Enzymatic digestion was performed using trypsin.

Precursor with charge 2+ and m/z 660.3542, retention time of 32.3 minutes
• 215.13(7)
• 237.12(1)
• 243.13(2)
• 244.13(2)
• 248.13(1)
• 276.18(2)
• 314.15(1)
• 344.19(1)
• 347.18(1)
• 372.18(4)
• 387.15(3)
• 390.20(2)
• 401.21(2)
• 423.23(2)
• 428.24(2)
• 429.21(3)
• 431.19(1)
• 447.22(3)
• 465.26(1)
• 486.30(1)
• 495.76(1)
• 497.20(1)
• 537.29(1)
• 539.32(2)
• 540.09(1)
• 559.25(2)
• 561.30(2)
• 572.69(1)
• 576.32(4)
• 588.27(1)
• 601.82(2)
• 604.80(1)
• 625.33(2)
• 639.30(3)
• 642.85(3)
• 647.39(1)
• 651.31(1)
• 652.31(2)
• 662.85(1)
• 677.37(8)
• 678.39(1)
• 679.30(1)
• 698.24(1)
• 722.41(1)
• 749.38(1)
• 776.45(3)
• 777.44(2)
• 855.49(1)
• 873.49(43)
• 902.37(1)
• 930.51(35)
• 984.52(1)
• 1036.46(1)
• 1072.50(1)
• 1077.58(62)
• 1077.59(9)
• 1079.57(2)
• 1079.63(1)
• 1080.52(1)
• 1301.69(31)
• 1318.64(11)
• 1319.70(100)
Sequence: EIFGPVTC(+57.02)IKR (confidence 0.99)
Formula: C59H98N16O16S
Intensity explained: 56%
Measured neutral mass: 1318.694 Da
Residues whose order the peaks leave open: E1-I2, C8-R11
Annotation:
243.13: b2
372.18: b3-H2O
390.20: b3
428.24: y7-H2O++
429.21: b4-H2O
447.22: b4
576.32: y4
625.33: b6-H2O
677.37: y5
776.45: y6
855.49: y7-H2O
873.49: y7
930.51: y8
1077.59: y9
1319.70: parent